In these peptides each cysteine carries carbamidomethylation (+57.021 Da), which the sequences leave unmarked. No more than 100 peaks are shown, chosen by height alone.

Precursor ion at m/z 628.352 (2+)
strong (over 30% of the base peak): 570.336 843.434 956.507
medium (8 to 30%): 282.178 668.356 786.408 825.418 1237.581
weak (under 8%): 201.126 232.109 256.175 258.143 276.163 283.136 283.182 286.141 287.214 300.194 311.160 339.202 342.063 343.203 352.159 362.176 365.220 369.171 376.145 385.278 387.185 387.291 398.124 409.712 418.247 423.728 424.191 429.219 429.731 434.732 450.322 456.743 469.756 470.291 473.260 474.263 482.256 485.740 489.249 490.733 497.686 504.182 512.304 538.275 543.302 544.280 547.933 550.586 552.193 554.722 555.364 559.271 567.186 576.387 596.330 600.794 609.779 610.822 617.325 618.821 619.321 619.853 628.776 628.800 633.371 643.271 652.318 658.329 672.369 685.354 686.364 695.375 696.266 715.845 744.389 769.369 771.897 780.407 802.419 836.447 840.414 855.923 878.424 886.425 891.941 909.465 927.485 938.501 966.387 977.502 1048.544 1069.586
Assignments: 570.336 y5+; 685.354 y6+; 786.408 y7+; 843.434 y8+; 956.507 y9+; 1069.586 y10+; 300.194 b3+; 470.291 b5+; 686.364 b7+; 769.369 y7-NH3+; 825.418 y8-H2O+; 938.501 y9-H2O+; 469.756 y9-H2O++; 282.178 b3-H2O+; 668.356 b7-H2O+; 836.447 b9-H2O+; 387.185 internal-LGTD
ID: VSILGTDPALNR
Estimated confidence: near certain
Modifications: none; Formula: C54H94N16O18; Theoretical neutral mass: 1254.6932 Da; Bond coverage: 6 of 11; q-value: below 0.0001; Protein's organism: Caulobacter vibrioides; Neutral mass: 1254.689 Da; Residues the ladder does not order: V1-S2, P8-R12

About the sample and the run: Species of origin: Caulobacter vibrioides NA1000. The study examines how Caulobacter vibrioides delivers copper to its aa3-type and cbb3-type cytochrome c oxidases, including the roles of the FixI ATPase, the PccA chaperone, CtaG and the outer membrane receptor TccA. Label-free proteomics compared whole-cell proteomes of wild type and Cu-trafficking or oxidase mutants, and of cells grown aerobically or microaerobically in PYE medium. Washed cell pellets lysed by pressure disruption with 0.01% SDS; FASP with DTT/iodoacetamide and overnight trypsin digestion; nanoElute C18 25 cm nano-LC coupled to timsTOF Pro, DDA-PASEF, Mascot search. Sample details: strain: NA1000; material: whole cells. The proteins had been digested by trypsin. What were the spectra measured on? timsTOF Pro.